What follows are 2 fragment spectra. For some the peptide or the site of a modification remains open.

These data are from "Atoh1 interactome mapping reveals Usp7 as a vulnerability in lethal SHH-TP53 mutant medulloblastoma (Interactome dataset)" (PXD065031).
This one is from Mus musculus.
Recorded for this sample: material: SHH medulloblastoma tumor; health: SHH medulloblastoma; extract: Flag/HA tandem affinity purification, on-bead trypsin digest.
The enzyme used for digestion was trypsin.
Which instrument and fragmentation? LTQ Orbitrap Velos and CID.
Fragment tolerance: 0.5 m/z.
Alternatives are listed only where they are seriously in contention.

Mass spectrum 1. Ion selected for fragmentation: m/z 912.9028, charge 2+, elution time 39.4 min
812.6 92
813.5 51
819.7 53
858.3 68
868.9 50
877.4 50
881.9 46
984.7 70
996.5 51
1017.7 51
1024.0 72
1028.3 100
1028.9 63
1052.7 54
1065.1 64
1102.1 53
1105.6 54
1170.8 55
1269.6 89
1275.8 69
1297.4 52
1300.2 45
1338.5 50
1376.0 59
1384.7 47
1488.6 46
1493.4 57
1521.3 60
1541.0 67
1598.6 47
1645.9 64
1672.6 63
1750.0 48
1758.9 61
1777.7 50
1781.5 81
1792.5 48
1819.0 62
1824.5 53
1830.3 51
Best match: no confident match

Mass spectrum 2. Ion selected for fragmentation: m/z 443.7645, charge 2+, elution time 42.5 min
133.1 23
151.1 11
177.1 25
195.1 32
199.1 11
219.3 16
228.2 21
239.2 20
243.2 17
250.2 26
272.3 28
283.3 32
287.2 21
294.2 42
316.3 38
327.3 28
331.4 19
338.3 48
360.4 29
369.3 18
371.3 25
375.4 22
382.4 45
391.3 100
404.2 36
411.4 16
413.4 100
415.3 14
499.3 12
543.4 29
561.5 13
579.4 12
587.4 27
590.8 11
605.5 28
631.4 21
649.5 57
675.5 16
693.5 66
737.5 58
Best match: unidentified